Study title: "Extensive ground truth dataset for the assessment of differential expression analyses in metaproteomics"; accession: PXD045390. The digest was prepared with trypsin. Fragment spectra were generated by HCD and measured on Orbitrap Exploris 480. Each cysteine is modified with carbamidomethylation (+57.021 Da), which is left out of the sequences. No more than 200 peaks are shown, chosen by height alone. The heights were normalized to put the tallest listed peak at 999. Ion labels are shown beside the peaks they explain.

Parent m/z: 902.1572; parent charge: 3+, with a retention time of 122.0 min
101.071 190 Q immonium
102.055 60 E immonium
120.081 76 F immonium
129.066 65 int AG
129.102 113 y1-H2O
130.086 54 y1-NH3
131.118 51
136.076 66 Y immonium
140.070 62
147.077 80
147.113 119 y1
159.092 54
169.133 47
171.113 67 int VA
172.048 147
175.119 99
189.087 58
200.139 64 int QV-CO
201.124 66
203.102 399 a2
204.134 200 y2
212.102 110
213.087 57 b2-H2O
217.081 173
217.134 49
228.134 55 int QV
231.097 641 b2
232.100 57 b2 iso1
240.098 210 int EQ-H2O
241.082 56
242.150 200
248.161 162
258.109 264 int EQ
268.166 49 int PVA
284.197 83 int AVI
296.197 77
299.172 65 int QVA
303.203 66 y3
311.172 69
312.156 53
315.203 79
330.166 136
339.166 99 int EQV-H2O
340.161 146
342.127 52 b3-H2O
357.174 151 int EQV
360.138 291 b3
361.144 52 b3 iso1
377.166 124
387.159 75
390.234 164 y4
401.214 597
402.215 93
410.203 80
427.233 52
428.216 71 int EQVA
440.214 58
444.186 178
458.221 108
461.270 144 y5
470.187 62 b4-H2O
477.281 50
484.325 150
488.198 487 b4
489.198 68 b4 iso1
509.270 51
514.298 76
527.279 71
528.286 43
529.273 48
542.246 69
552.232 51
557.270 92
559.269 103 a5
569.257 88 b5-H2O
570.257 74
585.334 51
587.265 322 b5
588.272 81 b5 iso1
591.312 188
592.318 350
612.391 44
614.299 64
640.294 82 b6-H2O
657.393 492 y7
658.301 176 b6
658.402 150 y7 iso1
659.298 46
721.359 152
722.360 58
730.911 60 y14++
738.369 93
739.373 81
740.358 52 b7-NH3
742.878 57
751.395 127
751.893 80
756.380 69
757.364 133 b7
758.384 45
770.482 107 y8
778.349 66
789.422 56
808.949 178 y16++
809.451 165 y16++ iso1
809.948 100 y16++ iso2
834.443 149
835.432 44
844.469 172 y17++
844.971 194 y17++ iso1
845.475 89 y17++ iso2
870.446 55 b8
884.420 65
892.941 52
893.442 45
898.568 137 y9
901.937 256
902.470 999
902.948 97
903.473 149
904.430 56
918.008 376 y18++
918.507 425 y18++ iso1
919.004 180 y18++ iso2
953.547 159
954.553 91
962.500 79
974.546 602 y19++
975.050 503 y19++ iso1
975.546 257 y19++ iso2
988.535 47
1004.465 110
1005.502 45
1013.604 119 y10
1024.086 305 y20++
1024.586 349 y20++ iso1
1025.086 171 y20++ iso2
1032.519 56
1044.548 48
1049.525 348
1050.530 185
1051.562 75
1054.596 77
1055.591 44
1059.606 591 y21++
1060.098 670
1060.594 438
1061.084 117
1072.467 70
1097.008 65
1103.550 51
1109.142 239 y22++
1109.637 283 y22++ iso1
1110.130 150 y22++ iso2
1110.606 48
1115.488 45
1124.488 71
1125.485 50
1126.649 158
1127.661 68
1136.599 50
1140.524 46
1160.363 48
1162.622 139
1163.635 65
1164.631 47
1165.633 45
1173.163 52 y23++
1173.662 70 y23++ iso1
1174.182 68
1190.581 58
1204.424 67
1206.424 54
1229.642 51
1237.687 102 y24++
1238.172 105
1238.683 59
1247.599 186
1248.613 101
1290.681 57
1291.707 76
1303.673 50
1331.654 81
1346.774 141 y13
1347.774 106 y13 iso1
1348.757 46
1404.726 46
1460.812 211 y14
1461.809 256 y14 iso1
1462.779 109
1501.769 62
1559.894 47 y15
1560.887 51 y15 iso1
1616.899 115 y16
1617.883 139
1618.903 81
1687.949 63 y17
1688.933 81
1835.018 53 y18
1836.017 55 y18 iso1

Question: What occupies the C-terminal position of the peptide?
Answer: Residue: lysine (K).

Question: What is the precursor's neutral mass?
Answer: Result 2703.450 Da; calc: (m/z − 1.00728) × 3.

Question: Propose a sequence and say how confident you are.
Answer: TEEQVAVIFAGVNGYLDKLPVASVGK, probability 99%

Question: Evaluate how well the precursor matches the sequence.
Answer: Expected m/z 902.1567; deviation +0.5 ppm.

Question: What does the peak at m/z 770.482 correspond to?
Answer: m/z: 770.482 | Ion: y8 | Description: the last 8 residues (LPVASVGK), charge 1+

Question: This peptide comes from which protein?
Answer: ATP synthase subunit alpha (atpA, Q1MAZ0, Rhizobium johnstonii), residues 438 to 463; it is shared, with other genes numbering 1.